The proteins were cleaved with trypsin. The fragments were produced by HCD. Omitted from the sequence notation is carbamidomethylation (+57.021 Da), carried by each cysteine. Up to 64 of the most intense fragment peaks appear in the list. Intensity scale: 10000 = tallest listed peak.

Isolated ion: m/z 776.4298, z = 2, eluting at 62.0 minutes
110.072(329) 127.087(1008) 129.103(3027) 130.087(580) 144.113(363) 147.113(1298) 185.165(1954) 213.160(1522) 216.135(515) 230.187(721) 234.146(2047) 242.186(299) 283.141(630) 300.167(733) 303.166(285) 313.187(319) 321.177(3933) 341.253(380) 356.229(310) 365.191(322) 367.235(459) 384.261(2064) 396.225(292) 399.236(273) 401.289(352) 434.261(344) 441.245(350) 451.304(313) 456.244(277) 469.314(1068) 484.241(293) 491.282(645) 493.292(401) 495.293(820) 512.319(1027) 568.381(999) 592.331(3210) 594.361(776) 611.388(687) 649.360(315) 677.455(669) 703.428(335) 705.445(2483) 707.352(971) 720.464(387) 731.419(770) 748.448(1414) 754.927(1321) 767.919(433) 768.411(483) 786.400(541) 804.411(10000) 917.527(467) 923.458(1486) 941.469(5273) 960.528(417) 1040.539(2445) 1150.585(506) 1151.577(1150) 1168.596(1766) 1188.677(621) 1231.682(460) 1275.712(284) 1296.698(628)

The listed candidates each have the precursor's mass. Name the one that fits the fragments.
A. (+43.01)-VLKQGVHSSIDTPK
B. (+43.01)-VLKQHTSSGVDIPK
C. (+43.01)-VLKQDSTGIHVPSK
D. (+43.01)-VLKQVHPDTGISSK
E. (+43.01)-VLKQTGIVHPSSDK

D fits best. Ion matches (b and y): 6 for A, 6 for B, 7 for C, 18 for D and 6 for E.

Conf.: 0.99
Peak annotations: 110.072: immonium H, 129.103: y1-18, 130.087: y1-17, 147.113: y1, 216.135: y2-18, 234.146: y2, 242.186: LK internal, 303.166: y3-18, 321.177: y3, 356.229: KQV internal, 365.191: QVH internal, 367.235: b3-17, 384.261: b3, 434.261: y4, 469.314: LKQV internal, 484.241: PDTGI internal, 491.282: y5, 493.292: KQVH internal, 495.293: b4-17, 512.319: b4, 592.331: y6, 594.361: b5-17, 611.388: b5, 707.352: y7, 731.419: b6-17, 748.448: b6, 767.919: precursor-17^2, 786.400: y8-18, 804.411: y8, 923.458: y9-18, 941.469: y9, 960.528: b8, 1040.539: y10, 1150.585: y11-18, 1151.577: y11-17, 1168.596: y11, 1231.682: b11, 1296.698: y12